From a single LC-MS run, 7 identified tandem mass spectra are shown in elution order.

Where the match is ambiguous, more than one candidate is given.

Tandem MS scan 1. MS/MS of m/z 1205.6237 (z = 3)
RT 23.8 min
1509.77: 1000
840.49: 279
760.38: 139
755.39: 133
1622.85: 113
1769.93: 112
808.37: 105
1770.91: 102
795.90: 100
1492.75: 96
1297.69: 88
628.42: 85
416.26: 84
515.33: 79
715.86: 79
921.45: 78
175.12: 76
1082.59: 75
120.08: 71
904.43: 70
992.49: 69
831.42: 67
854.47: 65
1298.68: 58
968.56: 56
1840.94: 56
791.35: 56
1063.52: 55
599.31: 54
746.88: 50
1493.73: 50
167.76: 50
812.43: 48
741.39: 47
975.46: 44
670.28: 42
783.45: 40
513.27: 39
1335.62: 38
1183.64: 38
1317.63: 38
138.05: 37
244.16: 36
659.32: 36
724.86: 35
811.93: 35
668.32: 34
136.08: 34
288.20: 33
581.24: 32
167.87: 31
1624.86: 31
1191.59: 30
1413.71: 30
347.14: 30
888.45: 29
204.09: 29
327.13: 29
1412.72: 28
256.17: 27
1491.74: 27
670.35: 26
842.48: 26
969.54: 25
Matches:
#1 MSQYANLLAAQGSIAAALAFLPDNTNQPDIVQLR	0.99
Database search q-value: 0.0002
Matched peaks:
1509.77: 1000 "y13"
840.49: 279 "y7"
760.38: 139 "?"
755.39: 133 "y13(2+)"
1622.85: 113 "y14"
1769.93: 112 "y15"
808.37: 105 "b7"
1770.91: 102 "?"
795.90: 100 "?"
1492.75: 96 "y13-NH3"
1297.69: 88 "y11"
628.42: 85 "y5"
416.26: 84 "y3"
515.33: 79 "y4"
715.86: 79 "?"
921.45: 78 "b8"
175.12: 76 "y1"
1082.59: 75 "y9"
120.08: 71 "imm F"
904.43: 70 "b8-NH3"
992.49: 69 "b9"
831.42: 67 "?"
854.47: 65 "?"
1298.68: 58 "?"
968.56: 56 "y8"
1840.94: 56 "y16"
791.35: 56 "?"
1063.52: 55 "b10"
599.31: 54 "?"
746.88: 50 "y13-NH3(2+)"
1493.73: 50 "?"
167.76: 50 "?"
812.43: 48 "y14(2+) iso1"
741.39: 47 "?"
975.46: 44 "b9-NH3"
670.28: 42 "internal PDNTNQ"
783.45: 40 "?"
513.27: 39 "?"
1335.62: 38 "b13"
1183.64: 38 "y10"
1317.63: 38 "b13-H2O"
138.05: 37 "?"
244.16: 36 "?"
659.32: 36 "?"
724.86: 35 "?"
811.93: 35 "y14(2+)"
668.32: 34 "?"
136.08: 34 "imm Y"
288.20: 33 "y2"
581.24: 32 "b5"
167.87: 31 "?"
1624.86: 31 "?"
1191.59: 30 "b11"
1413.71: 30 "y12 iso1"
347.14: 30 "b3"
888.45: 29 "?"
204.09: 29 "?"
327.13: 29 "internal PDN"
1412.72: 28 "y12"
256.17: 27 "internal LAA"
1491.74: 27 "y13-H2O"
670.35: 26 "?"
842.48: 26 "?"
969.54: 25 "?"

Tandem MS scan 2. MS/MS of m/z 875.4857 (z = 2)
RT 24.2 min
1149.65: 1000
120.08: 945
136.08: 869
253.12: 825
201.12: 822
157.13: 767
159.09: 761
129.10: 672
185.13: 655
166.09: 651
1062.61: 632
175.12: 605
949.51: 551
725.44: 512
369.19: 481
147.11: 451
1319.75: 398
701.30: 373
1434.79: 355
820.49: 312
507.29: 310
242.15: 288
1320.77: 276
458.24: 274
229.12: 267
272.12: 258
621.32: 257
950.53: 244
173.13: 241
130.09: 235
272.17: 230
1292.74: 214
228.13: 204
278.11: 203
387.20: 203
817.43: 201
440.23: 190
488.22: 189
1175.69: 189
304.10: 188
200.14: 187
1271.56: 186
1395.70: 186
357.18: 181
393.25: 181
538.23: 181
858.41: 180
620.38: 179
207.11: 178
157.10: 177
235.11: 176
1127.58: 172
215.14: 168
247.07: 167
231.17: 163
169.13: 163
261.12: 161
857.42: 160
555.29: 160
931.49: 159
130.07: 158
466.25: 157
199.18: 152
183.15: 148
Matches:
#1 ALMDGLSLESLLNFVK	0.90
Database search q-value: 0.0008
Matched peaks:
1149.65: 1000 "y10"
120.08: 945 "imm F"
136.08: 869 "?"
253.12: 825 "?"
201.12: 822 "?"
157.13: 767 "a2"
159.09: 761 "?"
129.10: 672 "y1-H2O"
185.13: 655 "b2"
166.09: 651 "?"
1062.61: 632 "y9"
175.12: 605 "?"
949.51: 551 "?"
725.44: 512 "?"
369.19: 481 "?"
147.11: 451 "y1"
1319.75: 398 "y12"
701.30: 373 "?"
1434.79: 355 "y13"
820.49: 312 "y7"
507.29: 310 "y4"
242.15: 288 "?"
1320.77: 276 "?"
458.24: 274 "?"
229.12: 267 "?"
272.12: 258 "?"
621.32: 257 "?"
950.53: 244 "?"
173.13: 241 "?"
130.09: 235 "y1-NH3"
272.17: 230 "?"
1292.74: 214 "?"
228.13: 204 "?"
278.11: 203 "?"
387.20: 203 "?"
817.43: 201 "?"
440.23: 190 "?"
488.22: 189 "b5"
1175.69: 189 "?"
304.10: 188 "internal MDG"
200.14: 187 "?"
1271.56: 186 "?"
1395.70: 186 "?"
357.18: 181 "?"
393.25: 181 "y3"
538.23: 181 "?"
858.41: 180 "?"
620.38: 179 "y5"
207.11: 178 "?"
157.10: 177 "?"
235.11: 176 "?"
1127.58: 172 "?"
215.14: 168 "?"
247.07: 167 "?"
231.17: 163 "?"
169.13: 163 "?"
261.12: 161 "?"
857.42: 160 "?"
555.29: 160 "?"
931.49: 159 "?"
130.07: 158 "?"
466.25: 157 "?"
199.18: 152 "?"
183.15: 148 "?"

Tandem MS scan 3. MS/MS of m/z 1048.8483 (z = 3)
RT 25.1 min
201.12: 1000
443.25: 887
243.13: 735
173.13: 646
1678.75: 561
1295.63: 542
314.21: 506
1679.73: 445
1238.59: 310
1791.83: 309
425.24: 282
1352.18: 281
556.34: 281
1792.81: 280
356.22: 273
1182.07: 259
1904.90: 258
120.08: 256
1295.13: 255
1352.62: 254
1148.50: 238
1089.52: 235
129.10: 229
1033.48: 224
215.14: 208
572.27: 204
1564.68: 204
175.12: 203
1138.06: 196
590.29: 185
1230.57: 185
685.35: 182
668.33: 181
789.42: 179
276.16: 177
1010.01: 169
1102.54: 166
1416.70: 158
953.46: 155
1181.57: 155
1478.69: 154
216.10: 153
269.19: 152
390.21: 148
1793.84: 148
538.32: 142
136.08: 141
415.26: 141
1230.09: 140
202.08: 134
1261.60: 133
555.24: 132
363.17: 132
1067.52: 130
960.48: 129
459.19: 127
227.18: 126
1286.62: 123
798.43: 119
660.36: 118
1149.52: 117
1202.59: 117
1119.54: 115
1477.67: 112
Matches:
#1 TNFMYQVDTLKDMLLELEEQLAESQR	0.90
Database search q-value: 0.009
Matched peaks:
201.12: 1000 "?"
443.25: 887 "?"
243.13: 735 "?"
173.13: 646 "?"
1678.75: 561 "?"
1295.63: 542 "?"
314.21: 506 "?"
1679.73: 445 "?"
1238.59: 310 "?"
1791.83: 309 "?"
425.24: 282 "?"
1352.18: 281 "?"
556.34: 281 "?"
1792.81: 280 "?"
356.22: 273 "?"
1182.07: 259 "?"
1904.90: 258 "?"
120.08: 256 "imm F"
1295.13: 255 "?"
1352.62: 254 "?"
1148.50: 238 "?"
1089.52: 235 "y9"
129.10: 229 "?"
1033.48: 224 "?"
215.14: 208 "?"
572.27: 204 "?"
1564.68: 204 "?"
175.12: 203 "y1"
1138.06: 196 "?"
590.29: 185 "y5"
1230.57: 185 "?"
685.35: 182 "?"
668.33: 181 "?"
789.42: 179 "?"
276.16: 177 "?"
1010.01: 169 "?"
1102.54: 166 "?"
1416.70: 158 "?"
953.46: 155 "?"
1181.57: 155 "?"
1478.69: 154 "?"
216.10: 153 "b2"
269.19: 152 "?"
390.21: 148 "y3"
1793.84: 148 "?"
538.32: 142 "?"
136.08: 141 "imm Y"
415.26: 141 "?"
1230.09: 140 "?"
202.08: 134 "?"
1261.60: 133 "?"
555.24: 132 "?"
363.17: 132 "b3"
1067.52: 130 "?"
960.48: 129 "y8"
459.19: 127 "?"
227.18: 126 "?"
1286.62: 123 "?"
798.43: 119 "?"
660.36: 118 "?"
1149.52: 117 "?"
1202.59: 117 "?"
1119.54: 115 "?"
1477.67: 112 "?"

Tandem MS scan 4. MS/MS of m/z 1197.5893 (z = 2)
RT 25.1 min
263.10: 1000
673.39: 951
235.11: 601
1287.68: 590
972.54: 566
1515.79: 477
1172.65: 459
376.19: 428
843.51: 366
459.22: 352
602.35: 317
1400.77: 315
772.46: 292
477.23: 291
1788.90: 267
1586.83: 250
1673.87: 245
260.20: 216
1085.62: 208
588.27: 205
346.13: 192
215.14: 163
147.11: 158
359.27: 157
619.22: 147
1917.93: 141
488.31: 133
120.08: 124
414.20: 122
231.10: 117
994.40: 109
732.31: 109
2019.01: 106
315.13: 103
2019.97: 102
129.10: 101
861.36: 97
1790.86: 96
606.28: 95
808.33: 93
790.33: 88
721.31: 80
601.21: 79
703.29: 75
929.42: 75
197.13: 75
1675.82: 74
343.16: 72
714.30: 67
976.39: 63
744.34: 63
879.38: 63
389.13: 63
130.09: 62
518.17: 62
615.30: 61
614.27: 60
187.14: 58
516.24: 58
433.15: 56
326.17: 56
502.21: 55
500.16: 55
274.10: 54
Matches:
#1 DFLTEDSADLDSIEAVANEVLK	0.99
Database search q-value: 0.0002
Matched peaks:
263.10: 1000 "b2"
673.39: 951 "y6"
235.11: 601 "a2"
1287.68: 590 "y12"
972.54: 566 "y9"
1515.79: 477 "y14"
1172.65: 459 "y11"
376.19: 428 "b3"
843.51: 366 "?"
459.22: 352 "b4-H2O"
602.35: 317 "y5"
1400.77: 315 "y13"
772.46: 292 "y7"
477.23: 291 "b4"
1788.90: 267 "y17"
1586.83: 250 "y15"
1673.87: 245 "y16"
260.20: 216 "y2"
1085.62: 208 "y10"
588.27: 205 "b5-H2O"
346.13: 192 "internal TED"
215.14: 163 "internal LT"
147.11: 158 "y1"
359.27: 157 "y3"
619.22: 147 "?"
1917.93: 141 "y18"
488.31: 133 "y4"
120.08: 124 "imm F"
414.20: 122 "internal VANE"
231.10: 117 "internal TE"
994.40: 109 "b9"
732.31: 109 "?"
2019.01: 106 "?"
315.13: 103 "internal ANE"
2019.97: 102 "?"
129.10: 101 "y1-H2O"
861.36: 97 "b8-H2O"
1790.86: 96 "?"
606.28: 95 "b5"
808.33: 93 "b7"
790.33: 88 "b7-H2O"
721.31: 80 "b6"
601.21: 79 "?"
703.29: 75 "b6-H2O"
929.42: 75 "?"
197.13: 75 "internal LT-H2O"
1675.82: 74 "?"
343.16: 72 "internal NEV"
714.30: 67 "?"
976.39: 63 "b9-H2O"
744.34: 63 "?"
879.38: 63 "b8"
389.13: 63 "internal DSAD"
130.09: 62 "y1-NH3"
518.17: 62 "?"
615.30: 61 "?"
614.27: 60 "?"
187.14: 58 "internal LT-CO"
516.24: 58 "?"
433.15: 56 "internal TEDS"
326.17: 56 "?"
502.21: 55 "?"
500.16: 55 "?"
274.10: 54 "internal DSA"

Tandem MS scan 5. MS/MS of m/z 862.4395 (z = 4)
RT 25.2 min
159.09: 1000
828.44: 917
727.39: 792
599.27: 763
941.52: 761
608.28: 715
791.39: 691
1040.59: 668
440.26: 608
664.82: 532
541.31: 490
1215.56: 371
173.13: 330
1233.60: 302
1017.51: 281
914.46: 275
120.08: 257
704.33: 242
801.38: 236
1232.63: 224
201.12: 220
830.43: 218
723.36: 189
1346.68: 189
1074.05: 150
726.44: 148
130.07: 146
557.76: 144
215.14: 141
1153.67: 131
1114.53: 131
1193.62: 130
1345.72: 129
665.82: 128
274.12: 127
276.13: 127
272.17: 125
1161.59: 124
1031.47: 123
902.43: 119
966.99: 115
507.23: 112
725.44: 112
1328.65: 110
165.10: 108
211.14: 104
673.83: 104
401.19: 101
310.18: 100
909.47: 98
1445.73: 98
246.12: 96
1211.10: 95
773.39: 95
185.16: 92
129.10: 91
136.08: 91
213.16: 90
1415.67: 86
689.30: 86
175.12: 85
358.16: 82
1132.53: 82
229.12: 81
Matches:
#1 FQDALEPLLSWLTDTEELIANQKPPSAEYK	0.90
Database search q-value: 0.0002
Matched peaks:
159.09: 1000 "imm W"
828.44: 917 "?"
727.39: 792 "?"
599.27: 763 "?"
941.52: 761 "?"
608.28: 715 "?"
791.39: 691 "y7"
1040.59: 668 "?"
440.26: 608 "?"
664.82: 532 "?"
541.31: 490 "?"
1215.56: 371 "?"
173.13: 330 "?"
1233.60: 302 "?"
1017.51: 281 "y18(2+)"
914.46: 275 "b8"
120.08: 257 "imm F"
704.33: 242 "b6"
801.38: 236 "b7"
1232.63: 224 "y11"
201.12: 220 "?"
830.43: 218 "?"
723.36: 189 "?"
1346.68: 189 "?"
1074.05: 150 "y19(2+)"
726.44: 148 "?"
130.07: 146 "?"
557.76: 144 "?"
215.14: 141 "?"
1153.67: 131 "?"
1114.53: 131 "?"
1193.62: 130 "?"
1345.72: 129 "y12"
665.82: 128 "?"
274.12: 127 "?"
276.13: 127 "b2"
272.17: 125 "?"
1161.59: 124 "y10"
1031.47: 123 "?"
902.43: 119 "?"
966.99: 115 "y17(2+)"
507.23: 112 "?"
725.44: 112 "?"
1328.65: 110 "?"
165.10: 108 "?"
211.14: 104 "?"
673.83: 104 "?"
401.19: 101 "?"
310.18: 100 "y2"
909.47: 98 "y16(2+)"
1445.73: 98 "?"
246.12: 96 "?"
1211.10: 95 "?"
773.39: 95 "?"
185.16: 92 "?"
129.10: 91 "y1-H2O"
136.08: 91 "imm Y"
213.16: 90 "?"
1415.67: 86 "?"
689.30: 86 "?"
175.12: 85 "?"
358.16: 82 "?"
1132.53: 82 "?"
229.12: 81 "?"
Another precursor seems to contribute: SIPPYNTEVTETTIVITWTPAPR (3+), giving y1 175.12, b2 201.12, y2 272.17, y4 440.26, y5 541.31, y6 727.39, y7 828.44, b8 902.43, y8 941.52, y9 1040.59, y10 1153.67

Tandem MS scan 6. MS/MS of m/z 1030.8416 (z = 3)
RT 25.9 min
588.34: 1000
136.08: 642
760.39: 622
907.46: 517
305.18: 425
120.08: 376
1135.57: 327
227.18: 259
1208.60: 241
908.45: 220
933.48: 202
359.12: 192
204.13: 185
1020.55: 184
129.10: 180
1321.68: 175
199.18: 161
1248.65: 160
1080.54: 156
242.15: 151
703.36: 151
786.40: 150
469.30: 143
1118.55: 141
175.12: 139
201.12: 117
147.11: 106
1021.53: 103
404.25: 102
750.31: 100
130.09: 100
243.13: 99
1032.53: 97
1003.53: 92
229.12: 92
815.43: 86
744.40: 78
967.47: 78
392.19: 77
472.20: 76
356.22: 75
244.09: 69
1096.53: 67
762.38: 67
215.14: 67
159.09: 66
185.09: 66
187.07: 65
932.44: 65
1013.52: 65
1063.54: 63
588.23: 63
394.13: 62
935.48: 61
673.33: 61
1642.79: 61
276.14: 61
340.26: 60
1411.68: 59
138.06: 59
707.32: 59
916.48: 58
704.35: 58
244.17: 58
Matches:
#1 ILLEMGEFFQIQDDYLDLFGDPSVTGK	0.99
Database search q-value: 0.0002
Matched peaks:
588.34: 1000 "y6"
136.08: 642 "imm Y"
760.39: 622 "y8"
907.46: 517 "y9"
305.18: 425 "y3"
120.08: 376 "imm F"
1135.57: 327 "y11"
227.18: 259 "b2"
1208.60: 241 "b10"
908.45: 220 "?"
933.48: 202 "b8"
359.12: 192 "internal QDD"
204.13: 185 "y2"
1020.55: 184 "y10"
129.10: 180 "y1-H2O"
1321.68: 175 "b11"
199.18: 161 "a2"
1248.65: 160 "y12"
1080.54: 156 "b9"
242.15: 151 "internal QI"
703.36: 151 "y7"
786.40: 150 "b7"
469.30: 143 "b4"
1118.55: 141 "y11-NH3"
175.12: 139 "?"
201.12: 117 "internal VT"
147.11: 106 "y1"
1021.53: 103 "?"
404.25: 102 "y4"
750.31: 100 "?"
130.09: 100 "y1-NH3"
243.13: 99 "internal LE"
1032.53: 97 "?"
1003.53: 92 "y10-NH3"
229.12: 92 "internal LD"
815.43: 86 "?"
744.40: 78 "?"
967.47: 78 "?"
392.19: 77 "?"
472.20: 76 "internal IQDD"
356.22: 75 "internal LLE"
244.09: 69 "internal QD"
1096.53: 67 "?"
762.38: 67 "?"
215.14: 67 "internal LE-CO"
159.09: 66 "?"
185.09: 66 "internal PS"
187.07: 65 "internal GE"
932.44: 65 "?"
1013.52: 65 "?"
1063.54: 63 "?"
588.23: 63 "?"
394.13: 62 "internal DDY"
935.48: 61 "?"
673.33: 61 "?"
1642.79: 61 "?"
276.14: 61 "internal FQ"
340.26: 60 "b3"
1411.68: 59 "?"
138.06: 59 "?"
707.32: 59 "?"
916.48: 58 "?"
704.35: 58 "?"
244.17: 58 "?"

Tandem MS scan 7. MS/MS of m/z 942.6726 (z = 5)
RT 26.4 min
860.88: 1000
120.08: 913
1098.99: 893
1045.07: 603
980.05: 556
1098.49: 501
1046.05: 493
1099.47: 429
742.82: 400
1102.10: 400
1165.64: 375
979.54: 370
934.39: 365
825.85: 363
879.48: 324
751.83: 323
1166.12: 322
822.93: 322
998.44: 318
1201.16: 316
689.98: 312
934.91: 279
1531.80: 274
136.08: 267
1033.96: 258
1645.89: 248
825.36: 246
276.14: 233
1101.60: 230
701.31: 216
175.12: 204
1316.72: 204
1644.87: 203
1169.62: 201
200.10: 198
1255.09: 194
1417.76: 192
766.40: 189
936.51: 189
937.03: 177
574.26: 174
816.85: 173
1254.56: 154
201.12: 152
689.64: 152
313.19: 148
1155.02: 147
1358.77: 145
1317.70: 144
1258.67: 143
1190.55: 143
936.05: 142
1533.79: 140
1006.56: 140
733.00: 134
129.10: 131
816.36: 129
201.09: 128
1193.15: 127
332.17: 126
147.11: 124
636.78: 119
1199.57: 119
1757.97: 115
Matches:
#1 PEEVHHGEEEVETFAFQAEIAQLMSLIINTFYSNKEIFLR	0.99
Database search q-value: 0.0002
Matched peaks:
860.88: 1000 "b15(2+)"
120.08: 913 "imm F"
1098.99: 893 "b19(2+) iso1"
1045.07: 603 "y17(2+)"
980.05: 556 "y16(2+) iso1"
1098.49: 501 "b19(2+)"
1046.05: 493 "?"
1099.47: 429 "?"
742.82: 400 "b13-H2O(2+)"
1102.10: 400 "y18(2+) iso1"
1165.64: 375 "y19(2+)"
979.54: 370 "y16(2+)"
934.39: 365 "b16(2+)"
825.85: 363 "?"
879.48: 324 "y14(2+)"
751.83: 323 "b13(2+)"
1166.12: 322 "?"
822.93: 322 "y13(2+)"
998.44: 318 "b17(2+)"
1201.16: 316 "y20(2+)"
689.98: 312 "b18(3+) iso1"
934.91: 279 "?"
1531.80: 274 "y12"
136.08: 267 "imm Y"
1033.96: 258 "b18(2+)"
1645.89: 248 "y28-H2O(2+)"
825.36: 246 "b14(2+)"
276.14: 233 "internal FQ"
1101.60: 230 "y18(2+)"
701.31: 216 "b12(2+)"
175.12: 204 "y1"
1316.72: 204 "y10"
1644.87: 203 "y13"
1169.62: 201 "y9"
200.10: 198 "internal QA"
1255.09: 194 "?"
1417.76: 192 "y11"
766.40: 189 "y12(2+)"
936.51: 189 "?"
937.03: 177 "?"
574.26: 174 "b15(3+)"
816.85: 173 "?"
1254.56: 154 "b22(2+)"
201.12: 152 "internal SL"
689.64: 152 "b18(3+)"
313.19: 148 "internal IAQ"
1155.02: 147 "b20(2+)"
1358.77: 145 "?"
1317.70: 144 "?"
1258.67: 143 "?"
1190.55: 143 "b21(2+)"
936.05: 142 "?"
1533.79: 140 "?"
1006.56: 140 "y8"
733.00: 134 "?"
129.10: 131 "?"
816.36: 129 "b14-H2O(2+)"
201.09: 128 "internal AE"
1193.15: 127 "?"
332.17: 126 "internal LMS"
147.11: 124 "?"
636.78: 119 "b11(2+)"
1199.57: 119 "?"
1757.97: 115 "y14"

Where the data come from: Sample conditions: strain: H9c2. The digestion used trypsin. Acquired with HCD fragmentation.